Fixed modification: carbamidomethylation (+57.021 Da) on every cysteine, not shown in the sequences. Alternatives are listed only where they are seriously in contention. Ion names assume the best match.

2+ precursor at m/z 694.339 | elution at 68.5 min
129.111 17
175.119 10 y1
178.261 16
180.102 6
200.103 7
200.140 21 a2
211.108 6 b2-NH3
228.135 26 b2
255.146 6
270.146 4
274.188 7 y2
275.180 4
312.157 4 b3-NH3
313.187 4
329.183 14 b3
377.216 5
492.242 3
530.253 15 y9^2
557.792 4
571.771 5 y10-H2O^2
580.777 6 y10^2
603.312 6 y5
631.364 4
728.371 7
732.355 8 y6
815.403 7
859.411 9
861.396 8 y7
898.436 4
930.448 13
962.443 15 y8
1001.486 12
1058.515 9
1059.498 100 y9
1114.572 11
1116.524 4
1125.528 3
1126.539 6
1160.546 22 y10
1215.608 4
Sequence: NLTPTEQ[+0.9840]AEEVR
Conf.: 99%
Other possibilities: none found
Modifications: deamidation on Q7; Molecular formula: C57H94N16O24; Theoretical neutral mass: 1386.6627 Da; Backbone bonds with an ion: 8 of 11; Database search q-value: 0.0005; Organism: Rhizobium etli; Neutral mass: 1386.663 Da

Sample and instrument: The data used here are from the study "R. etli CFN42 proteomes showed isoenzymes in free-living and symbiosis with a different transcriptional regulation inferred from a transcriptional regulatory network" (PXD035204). Sample from Rhizobium etli CFN 42. Recorded for this sample: strain: CFN42; material: free-living cells; setting: free-living culture; time: 6 h growth; medium: minimal medium with ammonium chloride and succinate. Proteins were digested with trypsin. Spectra from LTQ, fragmentation method HCD.